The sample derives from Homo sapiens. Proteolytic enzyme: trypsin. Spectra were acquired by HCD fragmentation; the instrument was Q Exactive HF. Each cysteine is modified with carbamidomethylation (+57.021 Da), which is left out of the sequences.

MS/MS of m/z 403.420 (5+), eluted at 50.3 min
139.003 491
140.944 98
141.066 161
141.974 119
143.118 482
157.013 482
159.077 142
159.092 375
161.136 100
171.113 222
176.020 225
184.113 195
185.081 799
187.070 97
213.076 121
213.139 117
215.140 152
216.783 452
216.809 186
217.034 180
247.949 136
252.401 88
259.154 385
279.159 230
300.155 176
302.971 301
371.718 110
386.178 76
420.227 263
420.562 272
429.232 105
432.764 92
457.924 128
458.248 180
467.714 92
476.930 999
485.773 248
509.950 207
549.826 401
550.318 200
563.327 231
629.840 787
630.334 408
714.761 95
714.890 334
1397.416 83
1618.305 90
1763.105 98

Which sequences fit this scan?
LGEWVGLCKIDREGKPR - 0.99

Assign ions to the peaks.
y6(2+) (371.718); y7(2+) (429.232); y8(2+) (485.773); y9(2+) (549.826); y10(2+) (629.840); y10(3+) (420.227); y11(3+) (457.924); y12(2+) (714.890); y12(3+) (476.930); y13(3+) (509.950); b2 (171.113); b3 (300.155); a2 (143.118); int. GE-28 (159.077); int. GE (187.070); Imm-W (159.092); y10(3+) 13C (420.562)